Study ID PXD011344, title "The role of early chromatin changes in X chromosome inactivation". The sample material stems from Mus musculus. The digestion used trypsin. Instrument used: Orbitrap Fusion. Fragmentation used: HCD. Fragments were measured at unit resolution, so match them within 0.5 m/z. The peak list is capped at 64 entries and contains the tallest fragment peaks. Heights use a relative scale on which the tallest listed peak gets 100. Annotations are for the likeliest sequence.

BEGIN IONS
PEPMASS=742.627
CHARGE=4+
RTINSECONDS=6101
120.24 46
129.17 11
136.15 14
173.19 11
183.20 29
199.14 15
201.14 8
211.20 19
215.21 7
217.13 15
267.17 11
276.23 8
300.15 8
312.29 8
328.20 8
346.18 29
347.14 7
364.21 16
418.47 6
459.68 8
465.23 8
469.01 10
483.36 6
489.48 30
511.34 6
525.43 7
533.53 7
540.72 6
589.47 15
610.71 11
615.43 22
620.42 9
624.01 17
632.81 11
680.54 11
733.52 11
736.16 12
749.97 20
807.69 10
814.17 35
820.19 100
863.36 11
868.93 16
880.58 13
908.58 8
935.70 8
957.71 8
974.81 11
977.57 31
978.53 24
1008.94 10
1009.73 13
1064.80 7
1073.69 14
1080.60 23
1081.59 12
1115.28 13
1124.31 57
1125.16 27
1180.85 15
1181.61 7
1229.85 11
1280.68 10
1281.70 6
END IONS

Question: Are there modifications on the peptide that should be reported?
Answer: No, none.

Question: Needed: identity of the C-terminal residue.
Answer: That is lysine (K).

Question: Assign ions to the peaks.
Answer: 120.24 immonium F; 129.17 y1-H2O; 199.14 b2-H2O; 217.13 b2; 267.17 y4^2; 276.23 y2; 346.18 b3-H2O; 364.21 b3; 483.36 a4; 489.48 y8^2; 511.34 b4; 533.53 y4; 540.72 y9^2; 620.42 y5; 733.52 y6; 749.97 y20^3; 814.17 y22-H2O^3 or y22-NH3^3; 820.19 y22^3; 868.93 y23^3; 880.58 y7 or y15^2; 977.57 y8; 978.53 y8 13C; 1008.94 y18^2; 1064.80 y19-H2O^2; 1073.69 y19^2; 1080.60 y9; 1081.59 y9 13C; 1115.28 y20-H2O^2; 1124.31 y20^2; 1180.85 y21^2; 1280.68 y11; 1281.70 y11 13C

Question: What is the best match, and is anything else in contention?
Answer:
1. ESFFPLTEGSLHTIQSLCPFLSKEEK (prob. 99%)

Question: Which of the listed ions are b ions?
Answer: b2, b3 and b4.

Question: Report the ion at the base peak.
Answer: The annotation at m/z 820.19 is y22^3, which stands for the last 22 residues (PLTEGSLHTIQSLCPFLSKEEK), charge 3+.

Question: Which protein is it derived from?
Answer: E3 ubiquitin-protein ligase listerin (Ltn1, Q6A009), residues 1113 to 1138.